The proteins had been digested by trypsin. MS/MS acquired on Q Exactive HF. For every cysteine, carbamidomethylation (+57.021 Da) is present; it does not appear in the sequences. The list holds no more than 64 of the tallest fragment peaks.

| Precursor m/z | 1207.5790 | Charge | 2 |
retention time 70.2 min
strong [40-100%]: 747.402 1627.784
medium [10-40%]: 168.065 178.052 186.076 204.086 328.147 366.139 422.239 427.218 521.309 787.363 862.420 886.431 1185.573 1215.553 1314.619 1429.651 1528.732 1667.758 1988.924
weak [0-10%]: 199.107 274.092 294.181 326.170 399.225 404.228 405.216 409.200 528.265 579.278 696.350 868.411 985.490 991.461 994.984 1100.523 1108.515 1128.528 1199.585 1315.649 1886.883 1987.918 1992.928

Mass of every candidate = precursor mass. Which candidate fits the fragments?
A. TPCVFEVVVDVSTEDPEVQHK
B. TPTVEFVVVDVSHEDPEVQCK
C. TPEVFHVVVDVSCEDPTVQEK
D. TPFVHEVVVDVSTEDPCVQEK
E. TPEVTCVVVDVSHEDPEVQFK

The answer is E.

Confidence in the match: 99%
Assignments: 199.107 b2+, 294.181 y2+, 326.170 int PEV, 328.147 b3+, 399.225 a4+, 404.228 y3-H2O+, 405.216 y3-NH3+, 409.200 b4-H2O+, 422.239 y3+, 427.218 b4+, 521.309 y4+, 528.265 b5+, 747.402 y6+, 787.363 b7+, 862.420 y7+, 868.411 b8-H2O+, 886.431 b8+, 985.490 b9+, 991.461 y8+, 1100.523 b10+, 1108.515 y19++, 1128.528 y9+, 1199.585 b11+, 1215.553 y10+, 1314.619 y11+, 1429.651 y12+, 1528.732 y13+, 1627.784 y14+, 1667.758 b15+, 1886.883 y16+, 1987.918 y17+, 1992.928 b18+